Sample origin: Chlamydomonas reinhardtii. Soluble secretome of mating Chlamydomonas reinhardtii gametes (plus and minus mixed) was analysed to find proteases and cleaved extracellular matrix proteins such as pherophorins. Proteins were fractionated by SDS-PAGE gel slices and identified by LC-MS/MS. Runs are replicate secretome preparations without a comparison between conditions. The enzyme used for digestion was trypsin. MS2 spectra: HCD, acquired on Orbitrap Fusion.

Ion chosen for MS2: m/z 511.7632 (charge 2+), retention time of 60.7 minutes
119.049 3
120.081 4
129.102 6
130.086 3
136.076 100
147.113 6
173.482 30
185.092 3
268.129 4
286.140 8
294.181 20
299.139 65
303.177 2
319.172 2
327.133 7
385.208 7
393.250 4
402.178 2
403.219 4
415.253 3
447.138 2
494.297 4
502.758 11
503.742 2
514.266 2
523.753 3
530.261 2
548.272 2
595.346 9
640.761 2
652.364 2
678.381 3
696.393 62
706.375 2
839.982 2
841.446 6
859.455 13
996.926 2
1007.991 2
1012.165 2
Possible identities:
  YYTTTVFK (confidence 99%)
Formula: C50H71N9O14; Calculated mass: 1021.5120 Da; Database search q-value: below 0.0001; From protein: Uncharacterized protein (CHLRE_02g104850v5, A0A2K3E2L4); Taxon: Chlamydomonas reinhardtii; Precursor neutral mass: 1021.512 Da; Order taken from the database: none
Peak identities: {"y1": 147.113, "y2": 294.181, "y3": 393.250, "y4": 494.297, "y5": 595.346, "y6": 696.393, "y7": 859.455, "b2": 327.133, "y1-H2O": 129.102, "y1-NH3": 130.086, "y6-H2O": 678.381, "y7-H2O": 841.446, "a2": 299.139, "prec-H2O 2+": 502.758, "internal-TTTV": 403.219, "immonium F": 120.081, "immonium Y": 136.076}